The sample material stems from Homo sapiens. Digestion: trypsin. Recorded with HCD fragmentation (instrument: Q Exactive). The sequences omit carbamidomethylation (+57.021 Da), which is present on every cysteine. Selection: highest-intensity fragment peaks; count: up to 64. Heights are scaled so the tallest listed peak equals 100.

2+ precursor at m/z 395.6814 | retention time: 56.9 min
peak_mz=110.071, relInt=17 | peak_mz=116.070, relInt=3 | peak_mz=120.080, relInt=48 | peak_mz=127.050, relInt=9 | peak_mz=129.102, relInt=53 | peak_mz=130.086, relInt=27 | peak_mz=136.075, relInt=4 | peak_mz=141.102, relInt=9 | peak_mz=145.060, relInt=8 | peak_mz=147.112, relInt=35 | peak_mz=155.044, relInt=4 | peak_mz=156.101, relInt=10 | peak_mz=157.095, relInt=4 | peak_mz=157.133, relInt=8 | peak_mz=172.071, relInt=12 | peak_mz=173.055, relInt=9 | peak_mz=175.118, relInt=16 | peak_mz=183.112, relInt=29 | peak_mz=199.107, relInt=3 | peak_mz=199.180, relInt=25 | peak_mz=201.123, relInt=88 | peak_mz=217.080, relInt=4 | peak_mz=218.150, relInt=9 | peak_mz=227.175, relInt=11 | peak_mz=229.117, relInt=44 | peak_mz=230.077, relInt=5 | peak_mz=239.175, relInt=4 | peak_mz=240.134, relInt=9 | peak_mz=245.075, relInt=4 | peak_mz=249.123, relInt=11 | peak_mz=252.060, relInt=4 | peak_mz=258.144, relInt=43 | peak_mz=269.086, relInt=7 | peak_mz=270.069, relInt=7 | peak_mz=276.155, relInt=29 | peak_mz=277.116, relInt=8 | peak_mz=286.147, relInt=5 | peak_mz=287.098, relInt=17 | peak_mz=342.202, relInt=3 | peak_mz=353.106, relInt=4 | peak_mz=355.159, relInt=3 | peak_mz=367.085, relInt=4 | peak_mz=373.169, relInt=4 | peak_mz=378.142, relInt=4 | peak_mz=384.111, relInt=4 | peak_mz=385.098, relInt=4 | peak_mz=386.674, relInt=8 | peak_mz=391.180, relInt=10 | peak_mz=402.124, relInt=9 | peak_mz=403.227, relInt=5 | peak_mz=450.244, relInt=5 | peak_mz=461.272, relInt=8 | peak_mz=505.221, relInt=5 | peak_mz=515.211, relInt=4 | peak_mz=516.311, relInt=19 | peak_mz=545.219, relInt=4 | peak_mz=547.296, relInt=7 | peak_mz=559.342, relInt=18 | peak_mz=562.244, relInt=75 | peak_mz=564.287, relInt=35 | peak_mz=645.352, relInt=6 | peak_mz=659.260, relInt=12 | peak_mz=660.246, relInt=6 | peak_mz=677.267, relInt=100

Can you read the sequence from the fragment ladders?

Precursor neutral mass is 789.348 Da (m/z 395.6814, charge state 2+).

The y series is read from the C-terminus and starts from water plus a proton (19.018):
y1 147.112: +128.094 = K
y2 276.155: +129.043 = E
y3 391.180: +115.025 = D
y4 505.221: +114.041 = N
y5 562.244: +57.023 = G
y6 677.267: +115.023 = D
Mass difference, last y ion to MH+: 113.09 = L/I

b ions in order from the N-terminus, measured from a proton (1.007):
b2 229.117: +228.110 = possibly D + L/I, or E + V, or M + P
b(n) 515.211: +286.094 = a stretch of undetermined residues
(MH+ - H2O) less the final b ion: 257.13 = possibly A + W, or E + K, or R + T

The match is the peptide LDGNDEK. Its calculated mass is 789.350 Da. These steps cannot tell L from I.

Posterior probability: 99%
Fragment ions: y1-H2O+ at 129.102, y1-NH3+ at 130.086, internal DG-CO at 145.060, y1+ at 147.112, internal GN at 172.071, internal DG at 173.055, a2+ at 201.123, internal DE-CO at 217.080, b2+ at 229.117, internal ND at 230.077, internal DE at 245.075, a3+ at 258.144, y2+ at 276.155, internal DGN at 287.098, y3-H2O+ at 373.169, prec-H2O++ at 386.674, y3+ at 391.180, internal DGND at 402.124, y4+ at 505.221, b5+ at 515.211, y5-NH3+ at 545.219, y5+ at 562.244, y6-H2O+ at 659.260, y6-NH3+ at 660.246, y6+ at 677.267